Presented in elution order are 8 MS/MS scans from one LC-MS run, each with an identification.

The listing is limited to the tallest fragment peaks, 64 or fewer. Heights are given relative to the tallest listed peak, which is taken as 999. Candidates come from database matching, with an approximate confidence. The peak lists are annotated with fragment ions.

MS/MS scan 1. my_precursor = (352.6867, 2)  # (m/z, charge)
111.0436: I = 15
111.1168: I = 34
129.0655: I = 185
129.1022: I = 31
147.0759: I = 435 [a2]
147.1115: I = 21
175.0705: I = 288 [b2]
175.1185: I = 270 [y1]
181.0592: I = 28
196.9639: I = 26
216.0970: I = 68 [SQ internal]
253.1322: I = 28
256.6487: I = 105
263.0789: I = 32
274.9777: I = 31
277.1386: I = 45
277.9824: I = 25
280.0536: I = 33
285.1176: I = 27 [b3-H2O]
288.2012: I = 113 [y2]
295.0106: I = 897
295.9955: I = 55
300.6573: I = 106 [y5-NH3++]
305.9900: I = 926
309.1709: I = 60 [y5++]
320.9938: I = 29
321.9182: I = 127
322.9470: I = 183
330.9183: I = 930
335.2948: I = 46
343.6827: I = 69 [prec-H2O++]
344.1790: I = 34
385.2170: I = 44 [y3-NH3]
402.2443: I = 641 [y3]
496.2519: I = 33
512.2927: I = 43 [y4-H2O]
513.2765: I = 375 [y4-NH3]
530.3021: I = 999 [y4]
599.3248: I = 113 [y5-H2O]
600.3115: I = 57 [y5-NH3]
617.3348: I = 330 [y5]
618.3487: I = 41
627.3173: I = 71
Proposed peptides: {"SSQNLR": 0.99}

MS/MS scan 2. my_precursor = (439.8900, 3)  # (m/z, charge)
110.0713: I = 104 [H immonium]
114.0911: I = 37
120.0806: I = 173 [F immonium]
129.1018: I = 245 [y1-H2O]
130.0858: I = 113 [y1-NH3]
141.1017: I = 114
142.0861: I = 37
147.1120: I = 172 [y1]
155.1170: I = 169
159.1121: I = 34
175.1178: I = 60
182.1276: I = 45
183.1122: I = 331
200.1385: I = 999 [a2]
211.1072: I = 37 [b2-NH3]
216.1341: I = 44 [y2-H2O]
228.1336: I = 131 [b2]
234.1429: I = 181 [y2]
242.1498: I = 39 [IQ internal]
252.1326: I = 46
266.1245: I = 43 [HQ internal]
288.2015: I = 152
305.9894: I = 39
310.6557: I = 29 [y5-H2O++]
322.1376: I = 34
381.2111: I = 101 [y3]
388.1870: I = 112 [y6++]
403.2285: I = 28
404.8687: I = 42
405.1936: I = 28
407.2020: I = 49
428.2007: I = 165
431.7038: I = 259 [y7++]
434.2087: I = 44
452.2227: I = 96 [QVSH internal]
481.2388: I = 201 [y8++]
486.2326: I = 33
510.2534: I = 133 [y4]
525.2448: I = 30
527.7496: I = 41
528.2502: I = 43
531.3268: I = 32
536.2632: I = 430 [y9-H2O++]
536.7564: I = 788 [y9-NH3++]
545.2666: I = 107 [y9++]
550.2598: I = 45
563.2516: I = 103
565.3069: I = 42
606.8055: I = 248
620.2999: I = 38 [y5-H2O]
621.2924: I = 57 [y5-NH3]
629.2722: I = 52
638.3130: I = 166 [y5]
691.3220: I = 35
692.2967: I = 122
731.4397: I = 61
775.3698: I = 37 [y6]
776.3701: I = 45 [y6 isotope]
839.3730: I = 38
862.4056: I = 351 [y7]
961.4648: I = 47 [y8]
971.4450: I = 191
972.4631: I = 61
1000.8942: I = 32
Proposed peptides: {"NIQVSHQEFSK with an M+1 precursor": 0.90}

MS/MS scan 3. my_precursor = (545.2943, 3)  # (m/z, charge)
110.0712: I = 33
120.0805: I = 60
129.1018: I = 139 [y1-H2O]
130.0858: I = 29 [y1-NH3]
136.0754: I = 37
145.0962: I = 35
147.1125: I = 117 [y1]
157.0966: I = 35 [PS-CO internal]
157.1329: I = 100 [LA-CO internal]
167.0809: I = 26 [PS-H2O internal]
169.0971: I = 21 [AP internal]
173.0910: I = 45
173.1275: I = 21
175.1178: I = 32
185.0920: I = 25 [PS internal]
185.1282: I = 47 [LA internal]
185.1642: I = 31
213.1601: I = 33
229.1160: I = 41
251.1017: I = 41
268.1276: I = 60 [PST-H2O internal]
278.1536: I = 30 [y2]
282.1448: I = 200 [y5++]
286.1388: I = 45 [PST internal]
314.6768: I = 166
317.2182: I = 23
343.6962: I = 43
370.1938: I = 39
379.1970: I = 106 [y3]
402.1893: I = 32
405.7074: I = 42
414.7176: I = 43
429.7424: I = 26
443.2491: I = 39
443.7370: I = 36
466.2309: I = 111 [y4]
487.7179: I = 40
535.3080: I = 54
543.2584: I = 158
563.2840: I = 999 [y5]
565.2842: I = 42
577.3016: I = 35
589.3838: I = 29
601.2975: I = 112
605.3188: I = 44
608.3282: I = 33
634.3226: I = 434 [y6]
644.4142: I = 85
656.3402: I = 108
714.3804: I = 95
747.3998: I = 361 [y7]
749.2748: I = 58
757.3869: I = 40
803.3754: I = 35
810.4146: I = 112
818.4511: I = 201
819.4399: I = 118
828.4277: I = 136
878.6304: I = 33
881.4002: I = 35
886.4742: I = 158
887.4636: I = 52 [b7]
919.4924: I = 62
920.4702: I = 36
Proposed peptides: {"(+43.01)-MQKEIITLAPSTMK": 0.99}

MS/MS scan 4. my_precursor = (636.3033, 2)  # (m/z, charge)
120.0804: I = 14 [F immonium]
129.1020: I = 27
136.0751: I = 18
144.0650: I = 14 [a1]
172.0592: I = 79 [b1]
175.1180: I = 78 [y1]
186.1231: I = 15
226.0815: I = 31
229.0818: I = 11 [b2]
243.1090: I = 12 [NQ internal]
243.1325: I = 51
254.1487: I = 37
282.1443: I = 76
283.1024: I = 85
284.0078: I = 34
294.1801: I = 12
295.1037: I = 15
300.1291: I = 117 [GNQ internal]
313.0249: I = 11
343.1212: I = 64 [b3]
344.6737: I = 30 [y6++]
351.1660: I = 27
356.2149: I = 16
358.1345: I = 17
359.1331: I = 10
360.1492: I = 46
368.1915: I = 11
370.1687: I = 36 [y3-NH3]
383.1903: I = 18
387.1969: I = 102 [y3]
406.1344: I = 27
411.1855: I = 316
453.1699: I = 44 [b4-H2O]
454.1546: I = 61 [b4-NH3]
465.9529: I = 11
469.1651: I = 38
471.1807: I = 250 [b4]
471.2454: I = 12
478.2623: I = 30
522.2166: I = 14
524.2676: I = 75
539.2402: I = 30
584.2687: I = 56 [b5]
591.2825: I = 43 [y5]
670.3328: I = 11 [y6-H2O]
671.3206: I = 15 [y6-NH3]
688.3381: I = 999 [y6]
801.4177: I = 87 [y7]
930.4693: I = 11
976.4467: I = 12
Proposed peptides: {"(+42.01)-EGNQIPGFPDR": 0.99}

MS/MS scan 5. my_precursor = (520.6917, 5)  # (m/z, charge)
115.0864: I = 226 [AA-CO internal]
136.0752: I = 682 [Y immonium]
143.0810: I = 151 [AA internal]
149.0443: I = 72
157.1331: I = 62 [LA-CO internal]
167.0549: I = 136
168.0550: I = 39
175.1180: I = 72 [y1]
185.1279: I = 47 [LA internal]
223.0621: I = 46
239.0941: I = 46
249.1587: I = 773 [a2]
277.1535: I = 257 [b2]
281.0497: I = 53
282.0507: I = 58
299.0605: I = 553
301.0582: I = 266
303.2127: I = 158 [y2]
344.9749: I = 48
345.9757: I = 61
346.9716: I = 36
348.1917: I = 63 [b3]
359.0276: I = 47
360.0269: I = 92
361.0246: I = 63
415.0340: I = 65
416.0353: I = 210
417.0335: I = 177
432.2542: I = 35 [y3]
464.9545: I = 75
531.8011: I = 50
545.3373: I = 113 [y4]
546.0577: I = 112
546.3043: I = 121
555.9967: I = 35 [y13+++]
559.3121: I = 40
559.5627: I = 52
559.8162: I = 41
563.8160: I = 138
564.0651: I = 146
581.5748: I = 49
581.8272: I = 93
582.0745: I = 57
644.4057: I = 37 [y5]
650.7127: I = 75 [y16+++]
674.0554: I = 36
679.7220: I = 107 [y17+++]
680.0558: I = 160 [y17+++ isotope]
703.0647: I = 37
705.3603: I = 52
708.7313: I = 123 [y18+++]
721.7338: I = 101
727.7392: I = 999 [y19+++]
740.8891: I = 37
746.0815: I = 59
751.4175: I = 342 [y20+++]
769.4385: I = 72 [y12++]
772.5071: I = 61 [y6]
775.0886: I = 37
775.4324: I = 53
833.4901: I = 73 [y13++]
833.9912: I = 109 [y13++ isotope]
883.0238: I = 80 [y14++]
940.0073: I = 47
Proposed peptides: {"YLAAGSSNAVKLSRFFDKVIEKR": 0.99}

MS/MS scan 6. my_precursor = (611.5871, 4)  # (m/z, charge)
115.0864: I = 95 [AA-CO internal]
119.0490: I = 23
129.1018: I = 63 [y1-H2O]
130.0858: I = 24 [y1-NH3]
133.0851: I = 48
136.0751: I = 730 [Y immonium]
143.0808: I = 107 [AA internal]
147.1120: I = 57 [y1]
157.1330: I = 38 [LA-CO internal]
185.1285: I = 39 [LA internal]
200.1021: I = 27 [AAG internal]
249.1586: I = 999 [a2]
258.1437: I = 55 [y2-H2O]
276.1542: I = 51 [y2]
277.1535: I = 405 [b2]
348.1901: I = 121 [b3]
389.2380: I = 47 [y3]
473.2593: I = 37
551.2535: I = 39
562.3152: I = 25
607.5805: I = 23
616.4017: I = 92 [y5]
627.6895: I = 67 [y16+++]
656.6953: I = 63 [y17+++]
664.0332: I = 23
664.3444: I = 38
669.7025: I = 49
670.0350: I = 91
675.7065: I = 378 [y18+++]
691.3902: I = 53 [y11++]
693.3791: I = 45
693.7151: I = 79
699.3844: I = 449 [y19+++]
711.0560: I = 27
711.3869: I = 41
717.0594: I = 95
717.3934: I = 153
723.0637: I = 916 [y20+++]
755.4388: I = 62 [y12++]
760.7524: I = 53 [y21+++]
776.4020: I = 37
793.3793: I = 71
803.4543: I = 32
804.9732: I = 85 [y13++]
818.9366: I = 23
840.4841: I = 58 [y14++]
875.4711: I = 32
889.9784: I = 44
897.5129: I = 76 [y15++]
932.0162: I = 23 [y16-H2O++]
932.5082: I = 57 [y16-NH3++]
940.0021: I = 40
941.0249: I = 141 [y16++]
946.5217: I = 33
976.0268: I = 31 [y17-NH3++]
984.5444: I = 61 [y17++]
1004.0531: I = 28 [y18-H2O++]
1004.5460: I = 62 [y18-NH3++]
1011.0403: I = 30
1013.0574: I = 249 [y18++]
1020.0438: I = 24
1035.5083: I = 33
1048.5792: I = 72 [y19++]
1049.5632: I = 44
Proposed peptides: {"YLAAGSSNAVKLSRFFDKVIEK": 0.99}

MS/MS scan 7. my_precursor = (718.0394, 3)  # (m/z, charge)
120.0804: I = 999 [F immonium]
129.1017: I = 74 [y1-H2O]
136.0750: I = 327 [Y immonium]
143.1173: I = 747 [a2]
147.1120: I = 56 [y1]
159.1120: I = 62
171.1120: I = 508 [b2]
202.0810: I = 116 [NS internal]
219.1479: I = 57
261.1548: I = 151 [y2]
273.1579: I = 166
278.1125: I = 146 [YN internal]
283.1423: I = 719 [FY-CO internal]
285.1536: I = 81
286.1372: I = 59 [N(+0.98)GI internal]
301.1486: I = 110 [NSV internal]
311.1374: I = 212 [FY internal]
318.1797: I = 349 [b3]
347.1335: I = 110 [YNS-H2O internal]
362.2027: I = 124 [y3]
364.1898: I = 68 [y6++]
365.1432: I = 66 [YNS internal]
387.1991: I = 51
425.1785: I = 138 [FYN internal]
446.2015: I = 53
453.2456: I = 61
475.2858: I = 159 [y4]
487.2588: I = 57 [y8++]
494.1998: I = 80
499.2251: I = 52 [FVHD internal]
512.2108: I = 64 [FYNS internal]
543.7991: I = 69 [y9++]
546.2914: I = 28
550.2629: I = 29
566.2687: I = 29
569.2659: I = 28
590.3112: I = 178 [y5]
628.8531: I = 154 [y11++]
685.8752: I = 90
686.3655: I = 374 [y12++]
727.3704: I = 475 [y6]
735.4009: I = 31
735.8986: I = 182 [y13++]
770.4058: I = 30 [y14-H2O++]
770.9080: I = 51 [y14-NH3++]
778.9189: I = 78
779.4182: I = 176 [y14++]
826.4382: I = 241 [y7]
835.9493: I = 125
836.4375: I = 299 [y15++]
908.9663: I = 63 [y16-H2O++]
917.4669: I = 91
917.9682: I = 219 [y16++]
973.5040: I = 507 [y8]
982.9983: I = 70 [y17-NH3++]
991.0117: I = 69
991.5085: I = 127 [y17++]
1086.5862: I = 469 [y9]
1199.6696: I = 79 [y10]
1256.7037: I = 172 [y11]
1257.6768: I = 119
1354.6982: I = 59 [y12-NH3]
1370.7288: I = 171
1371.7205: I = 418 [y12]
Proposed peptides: {"AVFYNSVN(+0.98)GIIFVHDLTNK": 0.99}

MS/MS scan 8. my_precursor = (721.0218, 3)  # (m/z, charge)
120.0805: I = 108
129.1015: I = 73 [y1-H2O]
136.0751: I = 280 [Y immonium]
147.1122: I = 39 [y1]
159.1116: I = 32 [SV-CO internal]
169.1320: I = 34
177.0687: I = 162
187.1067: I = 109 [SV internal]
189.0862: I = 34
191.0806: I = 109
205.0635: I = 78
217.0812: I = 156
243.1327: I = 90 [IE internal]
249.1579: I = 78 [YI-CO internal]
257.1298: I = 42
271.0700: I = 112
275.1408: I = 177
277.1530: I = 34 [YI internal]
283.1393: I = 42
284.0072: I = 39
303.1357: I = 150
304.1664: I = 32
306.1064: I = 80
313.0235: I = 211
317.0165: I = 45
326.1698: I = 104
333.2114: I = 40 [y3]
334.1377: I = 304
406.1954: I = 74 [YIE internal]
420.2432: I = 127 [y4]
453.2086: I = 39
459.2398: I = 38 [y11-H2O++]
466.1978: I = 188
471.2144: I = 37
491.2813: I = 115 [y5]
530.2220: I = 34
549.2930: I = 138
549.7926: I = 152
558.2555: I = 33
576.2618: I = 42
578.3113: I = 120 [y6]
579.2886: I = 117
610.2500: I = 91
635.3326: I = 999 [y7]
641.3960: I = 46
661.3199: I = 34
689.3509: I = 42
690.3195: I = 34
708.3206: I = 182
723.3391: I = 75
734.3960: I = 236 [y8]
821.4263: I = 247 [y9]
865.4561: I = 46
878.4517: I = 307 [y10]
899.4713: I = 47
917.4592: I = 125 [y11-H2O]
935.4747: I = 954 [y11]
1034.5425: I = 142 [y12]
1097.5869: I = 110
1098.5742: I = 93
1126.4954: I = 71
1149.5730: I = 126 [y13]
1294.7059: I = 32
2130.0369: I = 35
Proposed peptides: {"(+43.01)-TYYIELWDVGGSVGSASSVK": 0.90}

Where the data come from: The sample was obtained from Homo sapiens. Proteolysis was carried out with trypsin. MS/MS fragmentation: HCD.